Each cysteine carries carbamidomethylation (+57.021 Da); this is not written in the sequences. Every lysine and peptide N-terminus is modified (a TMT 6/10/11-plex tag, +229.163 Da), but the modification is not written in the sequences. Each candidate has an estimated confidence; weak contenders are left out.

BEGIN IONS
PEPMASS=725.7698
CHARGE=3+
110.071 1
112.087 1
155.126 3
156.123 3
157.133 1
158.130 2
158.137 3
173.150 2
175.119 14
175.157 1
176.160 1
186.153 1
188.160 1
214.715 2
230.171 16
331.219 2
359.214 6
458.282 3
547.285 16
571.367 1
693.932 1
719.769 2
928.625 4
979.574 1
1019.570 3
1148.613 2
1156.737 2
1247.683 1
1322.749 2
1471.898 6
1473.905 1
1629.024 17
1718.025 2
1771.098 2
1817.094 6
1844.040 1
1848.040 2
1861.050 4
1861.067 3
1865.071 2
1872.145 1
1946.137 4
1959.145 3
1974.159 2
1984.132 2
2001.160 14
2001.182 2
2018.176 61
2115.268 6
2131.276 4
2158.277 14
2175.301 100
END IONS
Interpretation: EVLKVEKDAATER [0.99]
Mods: only the fixed ones | Theoretical neutral mass: 2174.2879 Da | Precursor mass error: -0.2 ppm | Bond coverage: 10 of 12 | Neutral mass: 2174.288 Da | Order not shown by the fragments: K7-D8
Annotated peaks:
  175.12 y1
  547.29 y5
  1019.57 y7
  1148.61 y8
  1247.68 y9
  1718.03 y11
  1817.09 y12
  359.21 b1
  458.28 b2
  571.37 b3
  928.63 b4
  1156.74 b6
  1629.02 b8
  1771.10 b10
  1872.15 b11
  2001.18 b12
  331.22 a1
  719.77 precursor-H2O 3+
  2175.30 precursor
  112.09 R-NH3 immonium
  230.17 cleaved tag

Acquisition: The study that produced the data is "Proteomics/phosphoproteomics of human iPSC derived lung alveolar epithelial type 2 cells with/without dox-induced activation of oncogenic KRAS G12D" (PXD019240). The sample under study is from Homo sapiens. Sample details: strain: iPSC line with NKX2-1 GFP and SFTPC tdTomato reporters; material: iPSC-derived alveolar epithelial type 2 cells; genotype: doxycycline-inducible KRAS G12D in AAVS1; extract: whole proteome; tmt mix: doxycycline vs vehicle. The peptides result from digestion with trypsin. Instrument: Q Exactive HF-X. Processing: isotope clusters collapsed and converted to charge 1; other peaks left as measured.